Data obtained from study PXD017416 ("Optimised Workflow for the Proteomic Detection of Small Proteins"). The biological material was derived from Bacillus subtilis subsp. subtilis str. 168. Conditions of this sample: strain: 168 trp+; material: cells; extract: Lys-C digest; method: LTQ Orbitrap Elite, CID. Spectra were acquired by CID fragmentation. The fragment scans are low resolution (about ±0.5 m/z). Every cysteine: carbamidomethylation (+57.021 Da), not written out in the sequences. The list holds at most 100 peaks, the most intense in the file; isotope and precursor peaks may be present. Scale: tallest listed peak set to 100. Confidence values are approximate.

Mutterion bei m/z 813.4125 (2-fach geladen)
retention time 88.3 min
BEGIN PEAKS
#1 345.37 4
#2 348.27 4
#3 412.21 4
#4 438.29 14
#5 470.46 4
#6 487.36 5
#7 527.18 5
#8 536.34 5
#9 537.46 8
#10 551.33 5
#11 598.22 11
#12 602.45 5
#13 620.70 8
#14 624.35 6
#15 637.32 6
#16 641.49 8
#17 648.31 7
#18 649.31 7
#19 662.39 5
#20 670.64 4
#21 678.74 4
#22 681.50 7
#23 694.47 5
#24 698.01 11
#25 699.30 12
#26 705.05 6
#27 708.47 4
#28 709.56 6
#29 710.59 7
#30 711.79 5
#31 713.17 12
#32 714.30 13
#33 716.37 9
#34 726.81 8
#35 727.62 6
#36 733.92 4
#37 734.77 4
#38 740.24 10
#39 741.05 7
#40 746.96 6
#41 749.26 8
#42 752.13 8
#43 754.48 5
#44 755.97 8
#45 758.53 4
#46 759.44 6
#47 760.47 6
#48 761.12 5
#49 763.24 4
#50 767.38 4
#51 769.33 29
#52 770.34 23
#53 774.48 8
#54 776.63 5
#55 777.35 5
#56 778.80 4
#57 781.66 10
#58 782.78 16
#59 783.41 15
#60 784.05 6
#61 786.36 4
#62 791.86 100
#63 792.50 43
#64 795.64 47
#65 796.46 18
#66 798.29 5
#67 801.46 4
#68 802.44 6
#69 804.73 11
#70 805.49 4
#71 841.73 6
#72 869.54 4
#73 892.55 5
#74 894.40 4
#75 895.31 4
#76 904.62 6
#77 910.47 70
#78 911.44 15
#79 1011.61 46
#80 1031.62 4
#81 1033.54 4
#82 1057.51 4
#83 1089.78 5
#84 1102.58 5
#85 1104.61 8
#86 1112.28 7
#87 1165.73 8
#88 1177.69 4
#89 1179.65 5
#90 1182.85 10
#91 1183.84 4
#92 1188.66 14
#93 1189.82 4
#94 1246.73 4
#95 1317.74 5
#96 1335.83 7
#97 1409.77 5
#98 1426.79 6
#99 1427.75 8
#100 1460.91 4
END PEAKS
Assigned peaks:
mz,ion
438.29,y4
551.33,y5 +I
910.47,y8 +PVY
1011.61,y9 +T
1182.85,y10 +K(carb)
1426.79,y12 +DE
716.37,b6
1188.66,b10
1335.83,b11 +F
892.55,y8-18
1165.73,y10-17
1409.77,y12-17
598.22,b5-17
699.30,b6-17
894.40,b8-18
1057.51,b9-18
1317.74,b11-18
714.30,y6 or y12(2+)
804.73,parent-18(2+)
911.44,y8+i
1183.84,y10+i
1189.82,b10+i
Top hit: AQDEK(carb)TPVYIFGSK (confidence 0.80) / (carb)-AQDEKTPVYIFGSK (confidence 0.10)
Positional isomers that this scan does not fully resolve.
Source protein: Uncharacterized protein YukJ (yukJ, C0SPB1)
Position in protein: 127-140
Neutral mass: 1624.810 Da